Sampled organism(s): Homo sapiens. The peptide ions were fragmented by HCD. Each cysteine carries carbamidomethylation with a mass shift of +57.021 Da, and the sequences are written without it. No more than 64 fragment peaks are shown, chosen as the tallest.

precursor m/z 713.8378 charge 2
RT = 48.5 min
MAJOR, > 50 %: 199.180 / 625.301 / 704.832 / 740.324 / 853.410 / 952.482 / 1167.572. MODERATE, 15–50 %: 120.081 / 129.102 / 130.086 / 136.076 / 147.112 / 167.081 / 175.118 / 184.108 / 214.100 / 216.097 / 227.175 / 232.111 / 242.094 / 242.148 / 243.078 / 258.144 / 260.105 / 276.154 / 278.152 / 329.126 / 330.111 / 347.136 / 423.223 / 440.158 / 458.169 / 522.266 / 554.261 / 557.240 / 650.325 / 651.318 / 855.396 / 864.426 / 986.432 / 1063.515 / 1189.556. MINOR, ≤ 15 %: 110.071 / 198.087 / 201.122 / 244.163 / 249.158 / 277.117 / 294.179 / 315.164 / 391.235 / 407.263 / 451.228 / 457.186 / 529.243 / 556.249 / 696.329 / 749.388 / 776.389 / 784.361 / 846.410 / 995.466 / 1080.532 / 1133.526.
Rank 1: QMSQVLDAMFEK
Probability: 0.99
Modifications: none; Formula: C61H99N15O20S2; Mass error: -1.5 ppm; Share of listed intensity explained: 66%; Protein's organism: Homo sapiens
Assignments: 853.410: y7 | 704.832: precursor-H2O²⁺ | 1167.572: y10 | 740.324: y6 | 952.482: y8 | 625.301: y5 | 147.112: y1 | 129.102: y1-H2O | 423.223: y3 | 216.097: internal SQ | 130.086: y1-NH3 | 232.111: a2 | 120.081: imm F | 458.169: b4-NH3 | 557.240: b5-NH3 | 855.396: b8-H2O | 329.126: b3-H2O | 276.154: y2 | 258.144: y2-H2O | 1063.515: y9-NH3 | 330.111: b3-NH3 | 260.105: b2 | 554.261: y4 | 243.078: b2-NH3 | 242.094: b2-H2O | 986.432: b9-H2O | 347.136: b3 | 784.361: b7-H2O | 1080.532: y9 | 198.087: internal SQ-H2O | 457.186: b4-H2O | 556.249: b5-H2O | 277.117: internal FE | 315.164: internal SQV